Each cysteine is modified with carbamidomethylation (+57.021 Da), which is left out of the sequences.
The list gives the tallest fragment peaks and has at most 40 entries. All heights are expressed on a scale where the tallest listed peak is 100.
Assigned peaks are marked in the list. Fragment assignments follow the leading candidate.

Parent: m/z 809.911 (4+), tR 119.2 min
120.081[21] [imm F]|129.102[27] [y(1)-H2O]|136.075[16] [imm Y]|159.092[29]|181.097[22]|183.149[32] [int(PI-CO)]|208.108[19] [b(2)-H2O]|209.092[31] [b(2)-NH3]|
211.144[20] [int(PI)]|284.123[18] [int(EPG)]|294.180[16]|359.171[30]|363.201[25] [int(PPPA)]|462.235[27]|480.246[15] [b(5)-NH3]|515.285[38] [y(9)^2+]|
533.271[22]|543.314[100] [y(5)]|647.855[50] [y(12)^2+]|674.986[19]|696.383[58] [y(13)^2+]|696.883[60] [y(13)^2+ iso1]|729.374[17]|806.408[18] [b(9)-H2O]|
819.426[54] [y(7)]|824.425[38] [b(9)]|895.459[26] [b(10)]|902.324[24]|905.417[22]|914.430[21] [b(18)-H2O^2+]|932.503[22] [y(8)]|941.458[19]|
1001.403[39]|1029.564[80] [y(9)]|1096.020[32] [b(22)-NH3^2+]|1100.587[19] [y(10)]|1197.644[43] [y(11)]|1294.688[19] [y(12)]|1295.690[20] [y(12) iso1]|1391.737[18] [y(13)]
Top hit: QPIGTAAQGAGDDKDYKEPPPAPLFEPGELK
Est. probability: 90%
Theoretical neutral mass: 3235.6037 Da
Explained intensity: 77%
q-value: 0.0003
Neutral mass: 3235.615 Da
Residues the ladder does not order: Q1-G9, G11-E18, F25-E26, P27-K31

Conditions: Digestion: trypsin. Instrument | Q Exactive.